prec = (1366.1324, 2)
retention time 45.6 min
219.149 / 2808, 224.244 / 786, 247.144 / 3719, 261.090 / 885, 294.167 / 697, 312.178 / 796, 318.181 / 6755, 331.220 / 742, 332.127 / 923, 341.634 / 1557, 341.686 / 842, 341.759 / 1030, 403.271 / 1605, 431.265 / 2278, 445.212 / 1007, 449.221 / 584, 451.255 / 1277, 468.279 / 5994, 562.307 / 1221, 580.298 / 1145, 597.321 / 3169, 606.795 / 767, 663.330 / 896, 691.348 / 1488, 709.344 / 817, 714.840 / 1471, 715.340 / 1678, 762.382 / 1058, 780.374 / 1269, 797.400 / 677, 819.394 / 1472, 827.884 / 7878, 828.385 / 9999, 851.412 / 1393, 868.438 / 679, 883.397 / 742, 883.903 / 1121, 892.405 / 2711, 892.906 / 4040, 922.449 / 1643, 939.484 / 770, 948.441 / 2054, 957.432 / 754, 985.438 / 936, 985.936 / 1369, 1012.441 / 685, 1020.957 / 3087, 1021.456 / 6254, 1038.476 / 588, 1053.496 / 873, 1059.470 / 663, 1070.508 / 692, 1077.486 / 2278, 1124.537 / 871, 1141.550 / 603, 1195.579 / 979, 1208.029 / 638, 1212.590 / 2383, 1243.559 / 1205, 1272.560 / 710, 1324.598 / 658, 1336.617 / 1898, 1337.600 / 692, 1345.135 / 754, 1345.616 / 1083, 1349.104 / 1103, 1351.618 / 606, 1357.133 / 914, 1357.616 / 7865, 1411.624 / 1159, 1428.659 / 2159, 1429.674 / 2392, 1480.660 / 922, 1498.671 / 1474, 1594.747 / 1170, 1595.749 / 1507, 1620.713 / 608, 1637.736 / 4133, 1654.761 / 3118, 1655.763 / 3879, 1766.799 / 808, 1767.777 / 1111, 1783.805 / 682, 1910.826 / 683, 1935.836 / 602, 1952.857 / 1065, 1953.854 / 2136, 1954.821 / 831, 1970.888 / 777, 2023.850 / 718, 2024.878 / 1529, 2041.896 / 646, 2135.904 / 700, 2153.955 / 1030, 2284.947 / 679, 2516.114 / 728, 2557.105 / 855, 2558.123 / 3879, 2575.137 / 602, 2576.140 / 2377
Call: FVALMEAGEEPESEAAMAAAEEHRR [very high, 99%]
Molecular formula: C114H179N33O41S2
Calculated monoisotopic mass: 2730.2378 Da
Bonds covered: 18 of 24
Labelled peaks:
- 219.149: a2
- 247.144: b2
- 261.090: int(ME)
- 294.167: int(HR)
- 318.181: b3
- 331.220: y2
- 332.127: int(MEA)
- 403.271: a4
- 431.265: b4
- 445.212: int(ALME)
- 451.255: y3-NH3
- 468.279: y3
- 562.307: b5
- 580.298: y4-NH3
- 597.321: y4
- 691.348: b6
- 709.344: y5-NH3
- 714.840: y13 2+
- 715.340: y13 2+ M+1
- 762.382: b7
- 780.374: y6-NH3
- 797.400: y6
- 827.884: y15 2+
- 828.385: y15 2+ M+1
- 851.412: y7-NH3
- 868.438: y7
- 883.397: y16-H2O 2+
- 883.903: y16-H2O 2+ M+1
- 892.405: y16 2+
- 892.906: y16 2+ M+1
- 922.449: y8-NH3
- 939.484: y8
- 948.441: b9
- 985.438: y18 2+
- 985.936: y18 2+ M+1
- 1012.441: y19-NH3 2+
- 1020.957: y19 2+
- 1021.456: y19 2+ M+1
- 1053.496: y9-NH3
- 1070.508: y9
- 1077.486: b10
- 1124.537: y10-NH3
- 1141.550: y10
- 1212.590: y11
- 1324.598: y12-NH3
- 1357.133: precursor-H2O 2+
- 1357.616: precursor-NH3 2+
- 1428.659: y13
- 1429.674: y13 M+1
- 1637.736: y15-NH3
- 1654.761: y15
- 1655.763: y15 M+1
- 1783.805: y16
- 1952.857: y18-NH3
- 1953.854: y18-NH3 M+1

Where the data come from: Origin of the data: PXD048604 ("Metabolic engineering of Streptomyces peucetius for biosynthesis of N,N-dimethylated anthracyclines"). Sample: Streptomyces peucetius subsp. caesius. The proteins underwent trypsin digestion. Fragment spectra were generated by HCD and measured on Q Exactive HF.